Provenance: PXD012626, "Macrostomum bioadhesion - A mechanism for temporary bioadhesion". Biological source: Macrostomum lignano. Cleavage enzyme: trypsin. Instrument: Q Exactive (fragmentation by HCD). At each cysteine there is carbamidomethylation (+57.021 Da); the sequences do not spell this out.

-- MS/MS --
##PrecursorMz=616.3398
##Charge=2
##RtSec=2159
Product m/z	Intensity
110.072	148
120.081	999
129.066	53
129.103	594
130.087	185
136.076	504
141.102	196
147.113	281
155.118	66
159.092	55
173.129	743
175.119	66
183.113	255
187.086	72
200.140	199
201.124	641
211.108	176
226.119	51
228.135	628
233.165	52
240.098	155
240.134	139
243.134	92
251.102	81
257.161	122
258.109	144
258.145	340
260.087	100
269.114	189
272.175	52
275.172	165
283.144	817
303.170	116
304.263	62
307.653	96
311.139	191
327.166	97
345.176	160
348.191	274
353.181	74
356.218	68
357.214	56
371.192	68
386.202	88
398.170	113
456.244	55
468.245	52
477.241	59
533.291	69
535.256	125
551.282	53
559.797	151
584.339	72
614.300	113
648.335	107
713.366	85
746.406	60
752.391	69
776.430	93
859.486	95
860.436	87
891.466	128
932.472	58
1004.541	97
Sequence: LNLDKLMEQK [0.99]
Modified residues: none
Formula: C53H94N14O17S
Cleavages seen: 8 of 9
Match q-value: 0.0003
Residues the ladder does not order: M7-E8
Peak identities:
y(1)-H2O 129.103
y(1)-NH3 130.087
y(1) 147.113
a(2) 200.140
b(2)-NH3 211.108
b(2) 228.135
y(2)-H2O 257.161
y(2)-NH3 258.145
y(2) 275.172
LDK internal 357.214
y(3)-H2O 386.202
b(4) 456.244
y(4) 535.256
y(9)-NH3++ 551.282
y(9)++ 559.797
b(5) 584.339
y(5) 648.335
y(6) 776.430
y(7) 891.466
y(8) 1004.541